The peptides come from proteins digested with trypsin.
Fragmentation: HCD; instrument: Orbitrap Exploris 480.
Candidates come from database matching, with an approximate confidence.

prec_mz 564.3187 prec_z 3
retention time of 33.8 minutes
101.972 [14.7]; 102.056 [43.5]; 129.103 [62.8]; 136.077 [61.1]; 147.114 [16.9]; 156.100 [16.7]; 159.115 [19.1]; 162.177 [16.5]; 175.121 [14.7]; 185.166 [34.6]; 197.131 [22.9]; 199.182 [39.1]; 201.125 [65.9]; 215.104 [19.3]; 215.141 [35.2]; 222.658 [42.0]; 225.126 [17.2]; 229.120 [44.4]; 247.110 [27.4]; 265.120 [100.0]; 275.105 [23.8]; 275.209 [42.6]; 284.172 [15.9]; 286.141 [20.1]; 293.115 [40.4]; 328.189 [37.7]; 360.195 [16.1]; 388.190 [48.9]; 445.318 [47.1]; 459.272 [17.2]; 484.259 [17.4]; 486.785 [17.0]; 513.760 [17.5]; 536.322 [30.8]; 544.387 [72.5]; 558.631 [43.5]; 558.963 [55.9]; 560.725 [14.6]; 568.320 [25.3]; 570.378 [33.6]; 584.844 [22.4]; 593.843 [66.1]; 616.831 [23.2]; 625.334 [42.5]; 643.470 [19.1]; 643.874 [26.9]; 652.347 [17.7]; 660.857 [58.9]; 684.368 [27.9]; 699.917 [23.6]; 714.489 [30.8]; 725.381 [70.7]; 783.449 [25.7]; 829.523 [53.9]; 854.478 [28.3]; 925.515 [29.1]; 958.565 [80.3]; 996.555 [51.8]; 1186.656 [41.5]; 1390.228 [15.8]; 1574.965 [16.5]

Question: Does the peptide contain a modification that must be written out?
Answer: None.

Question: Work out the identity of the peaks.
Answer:
147.114 y1+ +K
275.209 y2+ +K
445.318 y4+ +AV
544.387 y5+ +V
714.489 y7+ +AV
829.523 y8+ +D
958.565 y9+ +E
536.322 y10++ +L
1186.656 y11+ +D
593.843 y11++
699.917 y13++ +LV
293.115 b2+ +EY
129.103 y1-H2O+
584.844 y11-H2O++
275.105 b2-H2O+
388.190 b3-H2O+
102.056 a1+
265.120 a2+
201.125 int(DL-CO)
215.104 int(VD)
229.120 int(DL)
286.141 int(DAV)
328.189 int(LVD)
136.077 imm(Y)

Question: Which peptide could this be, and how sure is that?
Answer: EYLVDLEDAVVAVKK
Match probability: 99%
Runners-up: -

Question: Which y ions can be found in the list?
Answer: y1, y2, y4, y5, y7, y8, y9, y10, y11 and y13.

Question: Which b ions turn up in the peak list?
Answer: b2.

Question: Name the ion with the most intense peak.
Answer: The identity of the m/z 265.120 peak is a2+: the first 2 residues (EY), charge 1+, minus CO.

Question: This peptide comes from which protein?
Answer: DUF1269 domain-containing protein (C3Y92_15090, A0A4P6HMQ2, Solidesulfovibrio carbinolicus), residues 28 to 42.